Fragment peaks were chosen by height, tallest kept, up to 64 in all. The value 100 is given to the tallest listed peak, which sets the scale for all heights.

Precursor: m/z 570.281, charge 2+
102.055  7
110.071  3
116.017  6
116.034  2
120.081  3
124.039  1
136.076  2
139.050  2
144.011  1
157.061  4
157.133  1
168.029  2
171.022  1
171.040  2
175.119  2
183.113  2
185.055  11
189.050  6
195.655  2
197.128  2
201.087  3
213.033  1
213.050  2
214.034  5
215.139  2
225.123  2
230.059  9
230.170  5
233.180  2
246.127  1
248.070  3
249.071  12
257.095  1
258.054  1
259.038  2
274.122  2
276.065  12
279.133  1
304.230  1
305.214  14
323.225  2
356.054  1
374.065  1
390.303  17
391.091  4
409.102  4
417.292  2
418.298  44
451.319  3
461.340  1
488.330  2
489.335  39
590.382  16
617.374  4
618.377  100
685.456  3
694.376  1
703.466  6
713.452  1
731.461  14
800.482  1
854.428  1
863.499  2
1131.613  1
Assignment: (+304.21)-IAELC(+57.02)DD
P(correct): 0.90
PTMs: a TMTpro tag on the N-terminus and carbamidomethylation on C5 | Backbone bonds with an ion: 5 of 6 | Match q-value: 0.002 | Precursor neutral mass: 1138.547 Da | Specificity: one end was not made by the enzyme
Labelled peaks: 102.06: immonium E, 116.03: y1-H2O, 201.09: internal AE, 246.13: internal LC(+57.02)-CO, 248.07: internal C(+57.02)D-CO, 249.07: y2, 274.12: internal LC(+57.02), 276.07: internal C(+57.02)D, 305.21: whole tag, 390.30: a1, 391.09: y3-H2O, 409.10: y3, 418.30: b1, 461.34: a2, 489.34: b2, 590.38: a3, 618.38: b3, 703.47: a4, 713.45: b4-H2O, 731.46: b4

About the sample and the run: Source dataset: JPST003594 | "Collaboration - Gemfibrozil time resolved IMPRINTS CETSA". Derived from Homo sapiens. The sample: strain: PC3; fraction: 7. The protein sample was treated with trypsin for digestion. Acquired on Q Exactive with HCD.